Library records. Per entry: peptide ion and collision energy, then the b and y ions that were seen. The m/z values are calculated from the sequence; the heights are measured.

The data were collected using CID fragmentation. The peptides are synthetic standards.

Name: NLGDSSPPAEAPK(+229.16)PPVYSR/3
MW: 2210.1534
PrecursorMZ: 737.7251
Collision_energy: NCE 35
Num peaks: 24
228.1343 20 b2
400.1827 20 b4
425.2143 20 y3
487.2147 30 b5
538.3267 20 y7++
574.2467 70 b6
586.8531 100 y8++
622.3716 100 y9++
686.8929 30 y10++
718.3882 80 y6
722.4115 20 y11++
747.3935 20 b13++
768.3522 60 b8
770.9379 80 y12++
819.4643 999 y13++
839.3893 10 b9
862.9803 240 y14++
906.4963 240 y15++
964.0098 120 y16++
968.4319 20 b10
975.5121 20 b17++
992.5205 629 y17++
1019.0281 40 b18++
1039.4691 10 b11

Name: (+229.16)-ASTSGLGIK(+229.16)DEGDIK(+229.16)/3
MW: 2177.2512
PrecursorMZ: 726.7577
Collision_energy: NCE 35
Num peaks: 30
301.2073 50 b1
376.2757 120 y1
388.2393 30 b2
489.3598 649 y2
576.3190 40 b4
604.3867 20 y3
631.8715 100 y7++
633.3405 60 b5
637.3976 150 b9++
661.4082 140 y4
688.4135 40 y8++
694.9111 569 b10++
716.9242 160 y9++
746.4246 70 b6
759.4324 180 b11++
773.4662 50 y10++
787.9431 60 b12++
790.4508 250 y5
801.9770 50 y11++
803.4460 70 b7
845.4930 999 y12++
896.0168 80 y13++
901.9987 80 b14++
905.4777 90 y6
916.5301 90 b8
939.5328 210 y14++
1262.7356 20 y7
1388.8149 20 b10
1517.8575 10 b11
1689.9788 10 y12

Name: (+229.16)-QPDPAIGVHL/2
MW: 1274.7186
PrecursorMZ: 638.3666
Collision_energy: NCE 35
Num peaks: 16
269.1608 250 y2
269.6710 30 y5++
358.2288 130 b1
368.2292 10 y3
425.2507 90 y4
455.2816 100 b2
538.3348 60 y5
570.3085 999 b3
572.8193 849 b9++
609.3719 20 y6
706.4246 709 y7
738.3984 120 b5
851.4824 160 b6
908.5039 140 b7
918.5043 90 y9
1007.5723 649 b8

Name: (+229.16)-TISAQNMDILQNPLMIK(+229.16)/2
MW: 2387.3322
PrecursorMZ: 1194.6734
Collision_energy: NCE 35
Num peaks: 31
376.2757 290 y1
444.3019 130 b2
489.3598 230 y2
531.3340 80 b3
593.3650 20 y8++
602.3711 110 b4
620.4003 190 y3
730.4297 160 b5
733.4844 30 y4
830.5371 789 y5
844.4726 190 b6
929.5100 10 y14++
944.5800 480 y6
975.5131 210 b7
1029.5681 30 y16++
1072.6387 320 y7
1090.5400 999 b8
1203.6241 220 b9
1298.8068 350 y9
1316.7081 300 b10
1413.8337 170 y10
1444.7667 310 b11
1544.8741 120 y11
1558.8097 450 b12
1655.8624 20 b13
1658.9171 90 y12
1768.9465 140 b14
1786.9757 50 y13
1858.0128 70 y14
1899.9869 110 b15
1945.0448 80 y15

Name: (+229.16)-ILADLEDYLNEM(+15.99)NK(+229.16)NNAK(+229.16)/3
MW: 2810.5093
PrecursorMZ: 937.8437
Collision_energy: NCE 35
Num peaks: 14
343.2543 200 b1
376.2757 200 y1
456.3383 200 b2
527.3754 200 b3
642.4024 999 b4
675.3987 200 y4
884.5291 400 b6
906.9875 799 y11++
999.5560 999 b7
1085.5643 799 y14++
1146.6996 400 y6
1162.6193 200 b8
1178.5964 200 y16++
1235.1384 400 y17++